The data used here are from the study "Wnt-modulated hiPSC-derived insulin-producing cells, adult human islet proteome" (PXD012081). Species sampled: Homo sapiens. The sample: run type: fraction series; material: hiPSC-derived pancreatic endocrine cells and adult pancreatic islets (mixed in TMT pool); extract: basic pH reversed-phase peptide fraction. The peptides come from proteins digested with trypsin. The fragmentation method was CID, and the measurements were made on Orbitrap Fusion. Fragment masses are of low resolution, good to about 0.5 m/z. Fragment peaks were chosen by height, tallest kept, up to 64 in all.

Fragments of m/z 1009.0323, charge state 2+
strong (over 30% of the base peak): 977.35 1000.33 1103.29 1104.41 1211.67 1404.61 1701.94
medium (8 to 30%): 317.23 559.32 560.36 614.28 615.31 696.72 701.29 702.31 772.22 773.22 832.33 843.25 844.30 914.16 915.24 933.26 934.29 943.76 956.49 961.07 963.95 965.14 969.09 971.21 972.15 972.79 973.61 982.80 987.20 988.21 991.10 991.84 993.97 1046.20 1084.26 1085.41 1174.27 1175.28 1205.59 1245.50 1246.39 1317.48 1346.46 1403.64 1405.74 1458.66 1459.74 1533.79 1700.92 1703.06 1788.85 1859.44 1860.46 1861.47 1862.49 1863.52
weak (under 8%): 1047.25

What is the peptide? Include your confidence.
  [TMT6plex]-SPAESAAAGLTC[Carbamidomethyl]LPSVTR 0.99

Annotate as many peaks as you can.
317.23 b1, 559.32 y5, 560.36 y5 M+1, 614.28 b4, 615.31 b4 M+1, 701.29 b5, 702.31 b5 M+1, 772.22 b6, 773.22 b6 M+1, 832.33 y7, 843.25 b7, 844.30 b7 M+1, 914.16 b8, 915.24 y8-H2O, 933.26 y8, 971.21 b9, 972.15 b9 M+1, 1000.33 prec-H2O++, 1046.20 y9, 1084.26 b10, 1085.41 y10-H2O, 1103.29 y10, 1174.27 y11, 1245.50 y12, 1317.48 a12, 1403.64 y14, 1458.66 b13, 1700.92 y17

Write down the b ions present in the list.
b1, b4, b5, b6, b7, b8, b9, b10 and b13.

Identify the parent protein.
Vesicle transport protein SFT2C (SFT2D3, Q587I9), residues 56 to 73.

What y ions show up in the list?
y5, y7, y8, y9, y10, y11, y12, y14 and y17.

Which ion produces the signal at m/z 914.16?
The peak at m/z 914.16 is the ion b8, which here means the first 8 residues (SPAESAAA), charge 1+.